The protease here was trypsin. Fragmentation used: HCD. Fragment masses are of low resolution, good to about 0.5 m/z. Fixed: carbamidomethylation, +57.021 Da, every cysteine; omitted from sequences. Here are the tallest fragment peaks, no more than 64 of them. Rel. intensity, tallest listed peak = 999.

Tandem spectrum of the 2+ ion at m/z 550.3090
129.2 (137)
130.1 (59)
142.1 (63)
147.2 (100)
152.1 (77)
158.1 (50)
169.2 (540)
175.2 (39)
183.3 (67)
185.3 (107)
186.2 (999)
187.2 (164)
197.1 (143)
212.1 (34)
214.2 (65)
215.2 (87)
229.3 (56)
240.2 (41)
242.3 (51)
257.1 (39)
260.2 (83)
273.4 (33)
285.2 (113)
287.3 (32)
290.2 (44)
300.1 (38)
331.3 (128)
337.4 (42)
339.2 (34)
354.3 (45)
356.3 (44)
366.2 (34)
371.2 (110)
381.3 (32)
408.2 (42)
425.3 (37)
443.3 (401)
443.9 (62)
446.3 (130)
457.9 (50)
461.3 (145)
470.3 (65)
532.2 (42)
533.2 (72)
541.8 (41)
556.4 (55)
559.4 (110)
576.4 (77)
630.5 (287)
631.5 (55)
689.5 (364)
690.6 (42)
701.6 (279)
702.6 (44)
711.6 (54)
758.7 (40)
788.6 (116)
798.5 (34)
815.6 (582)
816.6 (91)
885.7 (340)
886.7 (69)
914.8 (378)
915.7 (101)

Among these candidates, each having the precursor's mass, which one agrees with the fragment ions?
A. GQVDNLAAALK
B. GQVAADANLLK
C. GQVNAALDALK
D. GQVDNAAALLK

Which one? C, GQVNAALDALK. b and y ions matched: 9 for A, 11 for B, 14 for C and 9 for D.

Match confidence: confident, 99%
Labelled peaks: y(1)-H2O (129.2), y(1) (147.2), a(2) (158.1), b(2)-NH3 (169.2), b(2) (186.2), y(2)-H2O (242.3), y(2) (260.2), b(3) (285.2), y(3) (331.3), a(4) (371.2), b(4)-H2O (381.3), y(4) (446.3), b(5) (470.3), y(5) (559.4), y(6) (630.5), y(6) 13C (631.5), y(7) (701.6), y(7) 13C (702.6), y(8)-NH3 (798.5), y(8) (815.6), y(8) 13C (816.6), y(9) (914.8), y(9) 13C (915.7)